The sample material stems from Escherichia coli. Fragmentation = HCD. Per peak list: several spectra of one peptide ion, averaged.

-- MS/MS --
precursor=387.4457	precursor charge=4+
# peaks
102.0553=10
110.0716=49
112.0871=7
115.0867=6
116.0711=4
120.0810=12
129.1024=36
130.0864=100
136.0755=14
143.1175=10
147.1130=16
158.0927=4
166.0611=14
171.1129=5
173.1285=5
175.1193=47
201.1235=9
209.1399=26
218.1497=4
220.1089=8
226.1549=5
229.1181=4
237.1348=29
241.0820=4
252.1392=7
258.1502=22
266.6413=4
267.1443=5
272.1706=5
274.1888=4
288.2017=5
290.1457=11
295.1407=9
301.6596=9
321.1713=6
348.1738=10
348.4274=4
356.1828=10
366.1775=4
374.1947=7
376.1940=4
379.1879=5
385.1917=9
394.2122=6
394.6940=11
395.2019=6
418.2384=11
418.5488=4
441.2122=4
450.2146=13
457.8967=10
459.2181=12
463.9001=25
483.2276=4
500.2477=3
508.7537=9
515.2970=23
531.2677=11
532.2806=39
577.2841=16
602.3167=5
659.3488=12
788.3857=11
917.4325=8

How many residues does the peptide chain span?
13 residues long.

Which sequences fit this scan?
(cm)-VHVHVEEGSPKDR (prob. 0.99)

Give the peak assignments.
102.0553 → imm. E
110.0716 → imm. H
112.0871 → imm. R-NH3
130.0864 → a1
158.0927 → y1-NH3
175.1193 → y1
201.1235 → VE-CO internal
209.1399 → HV-CO internal
226.1549 → PK internal
229.1181 → VE internal
237.1348 → HV internal
258.1502 → y4^2
267.1443 → a2
290.1457 → y2
295.1407 → b2
321.1713 → y6-H2O^2
348.1738 → y12^4
348.4274 → y12^4 M+1
366.1775 → HVE internal
374.1947 → HVH internal
376.1940 → b3-H2O
385.1917 → y10^3
394.2122 → b3
394.6940 → y7^2
395.2019 → y7^2 M+1
418.2384 → y3
450.2146 → y8-H2O^2
459.2181 → y8^2
463.9001 → y12^3
500.2477 → y9-NH3^2
508.7537 → y9^2
515.2970 → y4
531.2677 → b4
577.2841 → y10^2
602.3167 → y5
659.3488 → y6
788.3857 → y7
917.4325 → y8